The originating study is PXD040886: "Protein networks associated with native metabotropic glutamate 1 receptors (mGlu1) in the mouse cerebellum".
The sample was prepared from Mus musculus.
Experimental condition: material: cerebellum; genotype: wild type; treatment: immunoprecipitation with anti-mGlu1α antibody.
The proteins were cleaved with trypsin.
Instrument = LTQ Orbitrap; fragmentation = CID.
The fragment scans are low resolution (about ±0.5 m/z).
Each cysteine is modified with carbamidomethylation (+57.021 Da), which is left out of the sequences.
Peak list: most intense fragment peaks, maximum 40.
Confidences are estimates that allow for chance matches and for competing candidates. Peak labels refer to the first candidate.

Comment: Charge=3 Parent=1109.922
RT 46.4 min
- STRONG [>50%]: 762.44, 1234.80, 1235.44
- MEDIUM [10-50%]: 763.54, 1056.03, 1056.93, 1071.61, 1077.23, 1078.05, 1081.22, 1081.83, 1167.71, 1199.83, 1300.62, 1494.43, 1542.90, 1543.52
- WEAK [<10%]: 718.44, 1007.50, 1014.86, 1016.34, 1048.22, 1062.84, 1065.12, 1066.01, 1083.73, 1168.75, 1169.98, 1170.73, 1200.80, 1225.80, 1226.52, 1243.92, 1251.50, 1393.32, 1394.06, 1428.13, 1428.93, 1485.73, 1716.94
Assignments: y11 (1199.83) | y16 (1716.94) | y20^2+ (1081.22) | y23^2+ +PPL (1234.80) | b11 (1167.71) | b19^2+ (1014.86) | b23^2+ (1243.92) | b26^2+ +LAD (1393.32) | y23-18^2+ (1225.80) | b8-98 (762.44) | b20-98^2+ (1016.34) | b24-98^2+ (1251.50) | b24^2+ or y12 (1300.62) | b8-98 13C (763.54) | b11 13C (1168.75) | y11 13C (1200.80)
Ranked matches:
1) RGPPVATT[Phospho]PPLPPHLSAEETPLFLADSVIPK (confidence 0.55)
2) RGPPVAT[Phospho]TPPLPPHLSAEETPLFLADSVIPK (confidence 0.20)
Observed mass: 3326.744 Da